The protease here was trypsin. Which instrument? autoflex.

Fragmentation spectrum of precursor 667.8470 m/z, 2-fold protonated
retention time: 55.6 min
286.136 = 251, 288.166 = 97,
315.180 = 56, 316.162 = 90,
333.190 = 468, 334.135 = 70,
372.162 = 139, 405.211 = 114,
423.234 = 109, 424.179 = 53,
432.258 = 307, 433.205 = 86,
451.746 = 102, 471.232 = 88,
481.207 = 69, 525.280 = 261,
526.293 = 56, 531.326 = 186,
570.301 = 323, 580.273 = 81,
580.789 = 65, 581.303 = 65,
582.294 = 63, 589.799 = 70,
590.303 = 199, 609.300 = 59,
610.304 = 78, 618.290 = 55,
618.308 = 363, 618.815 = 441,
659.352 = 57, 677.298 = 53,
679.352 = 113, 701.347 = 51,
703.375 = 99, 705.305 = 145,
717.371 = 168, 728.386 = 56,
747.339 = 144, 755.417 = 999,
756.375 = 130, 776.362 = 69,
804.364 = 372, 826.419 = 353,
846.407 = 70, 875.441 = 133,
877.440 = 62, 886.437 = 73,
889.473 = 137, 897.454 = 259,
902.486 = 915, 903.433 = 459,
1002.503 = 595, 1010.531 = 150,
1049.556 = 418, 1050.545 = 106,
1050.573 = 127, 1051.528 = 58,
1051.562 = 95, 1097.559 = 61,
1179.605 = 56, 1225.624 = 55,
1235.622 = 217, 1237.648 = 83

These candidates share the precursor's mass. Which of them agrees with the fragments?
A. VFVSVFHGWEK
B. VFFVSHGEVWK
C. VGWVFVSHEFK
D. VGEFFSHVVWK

It is D, VGEFFSHVVWK. Ion types: b and y; matched: 2 for A, 7 for B, 3 for C and 17 for D.

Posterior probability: 0.99
Matched peaks: b3 286.136 | y2-H2O 315.180 | y2-NH3 316.162 | y2 333.190 | a4 405.211 | int(SHVV) 423.234 | y3 432.258 | b4 433.205 | y7++ 451.746 | int(FSHV) 471.232 | int(GEFF) 481.207 | y8++ 525.280 | y4 531.326 | b5 580.273 | y9-H2O++ 580.789 | y9++ 589.799 | y10-H2O++ 609.300 | y10++ 618.308 | y10++ isotope 618.815 | y6 755.417 | b7 804.364 | a8 875.441 | y7 902.486 | b8 903.433 | b9 1002.503 | y8 1049.556 | y10 1235.622